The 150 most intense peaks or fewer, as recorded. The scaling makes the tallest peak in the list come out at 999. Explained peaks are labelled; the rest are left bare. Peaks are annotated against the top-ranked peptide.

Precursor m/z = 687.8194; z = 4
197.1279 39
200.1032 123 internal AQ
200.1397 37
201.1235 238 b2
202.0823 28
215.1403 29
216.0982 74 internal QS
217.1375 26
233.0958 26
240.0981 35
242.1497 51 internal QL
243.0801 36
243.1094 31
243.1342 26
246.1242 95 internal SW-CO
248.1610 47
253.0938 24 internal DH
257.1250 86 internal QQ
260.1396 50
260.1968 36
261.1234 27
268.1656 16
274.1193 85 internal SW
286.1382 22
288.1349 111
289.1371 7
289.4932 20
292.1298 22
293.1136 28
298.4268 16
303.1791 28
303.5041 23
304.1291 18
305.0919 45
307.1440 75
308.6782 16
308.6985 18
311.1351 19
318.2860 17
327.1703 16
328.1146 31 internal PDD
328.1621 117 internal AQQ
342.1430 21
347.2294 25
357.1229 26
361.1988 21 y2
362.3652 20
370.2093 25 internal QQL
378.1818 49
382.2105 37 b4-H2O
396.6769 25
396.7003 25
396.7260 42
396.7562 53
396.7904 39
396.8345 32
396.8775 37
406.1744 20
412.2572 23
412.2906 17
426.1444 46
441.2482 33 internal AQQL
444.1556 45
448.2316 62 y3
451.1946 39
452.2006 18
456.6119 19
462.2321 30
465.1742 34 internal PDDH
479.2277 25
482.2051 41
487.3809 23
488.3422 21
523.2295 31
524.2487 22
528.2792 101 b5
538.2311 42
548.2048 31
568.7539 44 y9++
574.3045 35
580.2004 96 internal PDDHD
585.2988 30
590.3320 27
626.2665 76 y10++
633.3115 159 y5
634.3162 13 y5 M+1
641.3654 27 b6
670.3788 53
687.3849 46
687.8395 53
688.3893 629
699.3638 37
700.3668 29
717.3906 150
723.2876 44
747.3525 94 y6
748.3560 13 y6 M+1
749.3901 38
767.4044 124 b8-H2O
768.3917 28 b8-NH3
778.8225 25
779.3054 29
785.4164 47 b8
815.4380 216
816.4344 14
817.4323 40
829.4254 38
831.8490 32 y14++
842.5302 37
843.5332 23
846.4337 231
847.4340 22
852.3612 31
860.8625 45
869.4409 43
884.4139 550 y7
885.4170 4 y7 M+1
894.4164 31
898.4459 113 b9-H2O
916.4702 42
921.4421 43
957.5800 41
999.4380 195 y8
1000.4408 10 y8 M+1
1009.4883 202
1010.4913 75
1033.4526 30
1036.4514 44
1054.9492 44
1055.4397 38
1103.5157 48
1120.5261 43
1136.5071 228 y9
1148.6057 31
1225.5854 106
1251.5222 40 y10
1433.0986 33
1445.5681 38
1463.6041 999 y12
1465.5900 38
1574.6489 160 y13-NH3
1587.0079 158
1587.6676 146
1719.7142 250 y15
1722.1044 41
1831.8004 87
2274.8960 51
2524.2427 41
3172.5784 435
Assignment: TVAQQLGSMIGAQPDDHDHNGQSWR 99%
Explained intensity: 44%
Bond coverage: 15 of 24
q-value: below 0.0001
Measured neutral mass: 2747.248 Da
Stretches of unproven order: T1-V2, A3-Q5, G7-S8, M9-I10, A12-Q13, P14-D15, G21-Q22, W24-R25

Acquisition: Sampled organism(s): Schistosoma mansoni. The sample: material: esophageal fragment; time: adult, 45 days after mouse infection. Proteins were subjected to digestion with trypsin.